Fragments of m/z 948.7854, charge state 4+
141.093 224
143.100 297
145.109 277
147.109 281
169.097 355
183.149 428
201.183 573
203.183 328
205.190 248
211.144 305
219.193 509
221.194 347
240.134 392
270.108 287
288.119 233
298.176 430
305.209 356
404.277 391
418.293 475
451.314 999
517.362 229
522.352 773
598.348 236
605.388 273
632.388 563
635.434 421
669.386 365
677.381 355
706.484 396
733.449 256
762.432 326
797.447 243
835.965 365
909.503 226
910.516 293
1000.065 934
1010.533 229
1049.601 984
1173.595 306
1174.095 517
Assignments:
m/z 451.314: y1
m/z 1049.601: b14^2+
m/z 1000.065: b13^2+
m/z 632.388: b3
m/z 298.176: PIS internal
m/z 404.277: b1
m/z 669.386: y3
m/z 305.209: cleaved tag
m/z 910.516: y5
m/z 605.388: y3-64
m/z 733.449: y4-64
m/z 797.447: y4
m/z 598.348: y2
m/z 517.362: b2
ID: [iTRAQ8plex]-VLN[Deamidated]GLK[iTRAQ8plex]ETYNSLGVPISSTVQAIQAM[Oxidation]K[iTRAQ8plex] via the M+1 peak
Assignment confidence: 75%
Next best: [iTRAQ8plex]-VLN[Deamidated]GLK[iTRAQ8plex]ETYNSLGVPISSTVQ[Deamidated]AIQAM[Oxidation]K[iTRAQ8plex] 15%
A deamidated peptide is hard to tell from a heavier isotope of the unmodified one.
Source protein: Allophycocyanin beta subunit (apcB, B0JRU8)
Species: Microcystis aeruginosa

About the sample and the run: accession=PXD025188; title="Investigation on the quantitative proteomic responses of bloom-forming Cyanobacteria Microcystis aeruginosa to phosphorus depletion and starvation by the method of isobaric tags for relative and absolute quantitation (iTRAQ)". organism=Microcystis aeruginosa. The study asks how phosphorus limitation changes the proteome of the bloom-forming cyanobacterium Microcystis aeruginosa FACHB-905 and its microcystin production. Cultures were grown for 7 days at 5.4, 0.054 or 0 mg/L phosphorus, and biological replicates were combined in one 8-plex iTRAQ experiment. The runs are the 15 SCX fractions of that single labelled mixture. Conditions of this sample: strain: FACHB-905; material: cells; medium: BG-11 with varied phosphorus; time: 7 days; mixed conditions: phosphorus 5.4 mg/L (2 replicates), 0.054 mg/L (3 replicates), 0 mg/L (3 replicates); fraction: SCX fraction 9. Digestion protease: trypsin. Note that the data were acquired on Q Exactive HF with HCD fragmentation.